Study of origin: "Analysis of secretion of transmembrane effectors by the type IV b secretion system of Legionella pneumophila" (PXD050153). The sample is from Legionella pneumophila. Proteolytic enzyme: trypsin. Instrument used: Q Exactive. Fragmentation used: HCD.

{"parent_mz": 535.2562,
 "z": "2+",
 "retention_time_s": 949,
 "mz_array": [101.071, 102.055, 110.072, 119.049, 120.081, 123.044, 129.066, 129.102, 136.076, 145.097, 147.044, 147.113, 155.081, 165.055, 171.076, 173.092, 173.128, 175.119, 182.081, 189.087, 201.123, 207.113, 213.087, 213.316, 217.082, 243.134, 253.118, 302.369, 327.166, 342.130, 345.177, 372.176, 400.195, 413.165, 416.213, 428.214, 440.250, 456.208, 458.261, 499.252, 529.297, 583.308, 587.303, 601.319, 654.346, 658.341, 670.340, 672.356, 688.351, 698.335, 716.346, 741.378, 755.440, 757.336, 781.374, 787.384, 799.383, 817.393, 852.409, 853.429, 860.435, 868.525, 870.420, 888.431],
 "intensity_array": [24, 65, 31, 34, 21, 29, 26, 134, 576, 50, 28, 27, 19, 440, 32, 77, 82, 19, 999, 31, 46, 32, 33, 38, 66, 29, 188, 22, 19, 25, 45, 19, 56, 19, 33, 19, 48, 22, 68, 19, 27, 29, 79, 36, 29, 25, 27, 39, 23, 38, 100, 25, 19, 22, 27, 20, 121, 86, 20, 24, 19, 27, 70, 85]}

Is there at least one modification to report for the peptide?
No modification to report.

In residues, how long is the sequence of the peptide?
Residue count: 9.

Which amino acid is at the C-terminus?
Tyrosine (Y).

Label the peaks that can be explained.
y_1: 182.081
imm(Y): 136.076
y_2: 253.118
b_7-H2O: 799.383
b_6: 716.346
b_7: 817.393
b_8: 888.431
b_5: 587.303
internal-TA: 173.092
b_8-H2O: 870.420
b_4: 458.261
b_2: 217.082
imm(E): 102.055
b_7-H2O 2+: 400.195
internal-TA-CO: 145.097
b_4-H2O: 440.250
b_3: 345.177
b_6-H2O: 698.335
a_2: 189.087
internal-LE: 243.134
y_7: 853.429
a_6: 688.351
internal-LEE: 372.176
internal-TA-H2O: 155.081
b_3-H2O: 327.166
a_8: 860.435

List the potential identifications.
1. TDKLEETAY - almost certain